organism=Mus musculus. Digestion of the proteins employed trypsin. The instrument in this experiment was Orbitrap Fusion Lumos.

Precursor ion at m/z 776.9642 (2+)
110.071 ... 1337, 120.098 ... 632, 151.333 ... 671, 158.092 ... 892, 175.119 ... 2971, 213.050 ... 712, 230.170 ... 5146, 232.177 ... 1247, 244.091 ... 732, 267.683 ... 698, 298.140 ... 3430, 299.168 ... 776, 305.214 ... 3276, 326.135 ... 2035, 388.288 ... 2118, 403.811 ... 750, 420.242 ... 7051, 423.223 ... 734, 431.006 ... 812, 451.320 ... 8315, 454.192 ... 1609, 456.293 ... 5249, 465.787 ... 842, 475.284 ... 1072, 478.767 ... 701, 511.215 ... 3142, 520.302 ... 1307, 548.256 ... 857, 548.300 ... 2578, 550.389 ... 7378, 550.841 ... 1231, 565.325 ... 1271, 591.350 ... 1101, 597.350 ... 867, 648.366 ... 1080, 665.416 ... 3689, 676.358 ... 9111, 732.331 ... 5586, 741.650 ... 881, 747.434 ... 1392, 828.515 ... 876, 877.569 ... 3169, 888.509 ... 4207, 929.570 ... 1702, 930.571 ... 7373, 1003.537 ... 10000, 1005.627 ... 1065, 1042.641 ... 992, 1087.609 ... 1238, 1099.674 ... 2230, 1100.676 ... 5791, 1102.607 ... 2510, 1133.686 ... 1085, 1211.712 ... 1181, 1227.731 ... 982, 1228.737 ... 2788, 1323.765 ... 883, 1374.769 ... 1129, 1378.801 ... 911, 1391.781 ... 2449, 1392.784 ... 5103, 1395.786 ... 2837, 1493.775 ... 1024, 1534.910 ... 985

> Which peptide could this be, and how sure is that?
[+304.2071]-DQQVLDVK[+304.2071] [0.99]

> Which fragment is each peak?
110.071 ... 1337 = n/a, 120.098 ... 632 = n/a, 151.333 ... 671 = n/a, 158.092 ... 892 = n/a, 175.119 ... 2971 = n/a, 213.050 ... 712 = n/a, 230.170 ... 5146 = n/a, 232.177 ... 1247 = n/a, 244.091 ... 732 = n/a, 267.683 ... 698 = n/a, 298.140 ... 3430 = n/a, 299.168 ... 776 = n/a, 305.214 ... 3276 = tag ion, 326.135 ... 2035 = n/a, 388.288 ... 2118 = n/a, 403.811 ... 750 = n/a, 420.242 ... 7051 = b1, 423.223 ... 734 = n/a, 431.006 ... 812 = n/a, 451.320 ... 8315 = y1, 454.192 ... 1609 = n/a, 456.293 ... 5249 = n/a, 465.787 ... 842 = n/a, 475.284 ... 1072 = n/a, 478.767 ... 701 = n/a, 511.215 ... 3142 = n/a, 520.302 ... 1307 = a2, 548.256 ... 857 = n/a, 548.300 ... 2578 = b2, 550.389 ... 7378 = y2, 550.841 ... 1231 = n/a, 565.325 ... 1271 = n/a, 591.350 ... 1101 = n/a, 597.350 ... 867 = n/a, 648.366 ... 1080 = a3, 665.416 ... 3689 = y3, 676.358 ... 9111 = b3, 732.331 ... 5586 = n/a, 741.650 ... 881 = n/a, 747.434 ... 1392 = n/a, 828.515 ... 876 = n/a, 877.569 ... 3169 = y5, 888.509 ... 4207 = b5, 929.570 ... 1702 = n/a, 930.571 ... 7373 = n/a, 1003.537 ... 10000 = b6, 1005.627 ... 1065 = y6, 1042.641 ... 992 = n/a, 1087.609 ... 1238 = n/a, 1099.674 ... 2230 = n/a, 1100.676 ... 5791 = n/a, 1102.607 ... 2510 = b7, 1133.686 ... 1085 = y7, 1211.712 ... 1181 = n/a, 1227.731 ... 982 = n/a, 1228.737 ... 2788 = n/a, 1323.765 ... 883 = n/a, 1374.769 ... 1129 = n/a, 1378.801 ... 911 = n/a, 1391.781 ... 2449 = n/a, 1392.784 ... 5103 = n/a, 1395.786 ... 2837 = n/a, 1493.775 ... 1024 = n/a, 1534.910 ... 985 = n/a

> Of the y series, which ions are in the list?
y1, y2, y3, y5, y6 and y7.